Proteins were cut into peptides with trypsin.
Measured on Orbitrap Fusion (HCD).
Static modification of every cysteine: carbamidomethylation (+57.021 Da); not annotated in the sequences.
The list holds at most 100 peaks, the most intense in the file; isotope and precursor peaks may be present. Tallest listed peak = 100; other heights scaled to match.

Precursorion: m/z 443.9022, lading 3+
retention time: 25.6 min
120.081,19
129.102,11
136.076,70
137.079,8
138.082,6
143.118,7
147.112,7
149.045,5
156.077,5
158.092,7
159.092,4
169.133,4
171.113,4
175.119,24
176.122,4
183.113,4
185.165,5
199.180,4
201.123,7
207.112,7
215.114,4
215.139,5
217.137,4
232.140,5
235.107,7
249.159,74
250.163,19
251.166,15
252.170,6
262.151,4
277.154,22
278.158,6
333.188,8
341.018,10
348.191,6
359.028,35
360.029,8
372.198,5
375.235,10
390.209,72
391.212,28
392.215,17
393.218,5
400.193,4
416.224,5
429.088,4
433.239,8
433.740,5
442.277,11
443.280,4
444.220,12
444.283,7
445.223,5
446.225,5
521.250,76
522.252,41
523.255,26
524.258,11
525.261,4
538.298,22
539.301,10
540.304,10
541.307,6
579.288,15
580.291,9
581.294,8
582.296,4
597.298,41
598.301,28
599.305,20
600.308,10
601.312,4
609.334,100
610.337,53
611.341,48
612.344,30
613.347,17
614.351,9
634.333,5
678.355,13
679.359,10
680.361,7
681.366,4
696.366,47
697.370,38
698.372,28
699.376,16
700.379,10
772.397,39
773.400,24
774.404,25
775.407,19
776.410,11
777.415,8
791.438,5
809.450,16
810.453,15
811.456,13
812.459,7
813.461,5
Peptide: EVRPDVIMGTGR [0.99]
Theoretical neutral mass: 1328.6871 Da | Mass error: -1.7 ppm | Backbone bonds with an ion: 7 of 11 | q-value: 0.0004 | Measured neutral mass: 1328.685 Da | Residues whose order the peaks leave open: E1-D5
Assignments: 158.092: y1-NH3, 175.119: y1, 176.122: y1 13C, 201.123: a2, 215.114: y2-NH3, 232.140: y2, 333.188: y3, 372.198: y4-H2O, 390.209: y4, 391.212: y4 13C, 521.250: y5, 522.252: y5 13C, 523.255: y5 13C2, 524.258: y5 13C3, 579.288: b5-H2O, 580.291: b5-H2O 13C, 597.298: b5, 598.301: b5 13C, 599.305: b5 13C2, 600.308: b5 13C3, 634.333: y6, 678.355: b6-H2O, 679.359: b6-H2O 13C, 680.361: b6-H2O 13C2, 681.366: b6-H2O 13C3, 696.366: b6, 697.370: b6 13C, 698.372: b6 13C2, 699.376: b6 13C3, 791.438: b7-H2O, 809.450: b7, 810.453: b7 13C, 811.456: b7 13C2, 812.459: b7 13C3
Probably co-isolated: IYAYLSR, charge 2, m/z 443.24; its peaks: 262.151: y2, 277.154: b2, 348.191: b3, 375.235: y3, 538.298: y4, 609.334: y5, 772.397: y6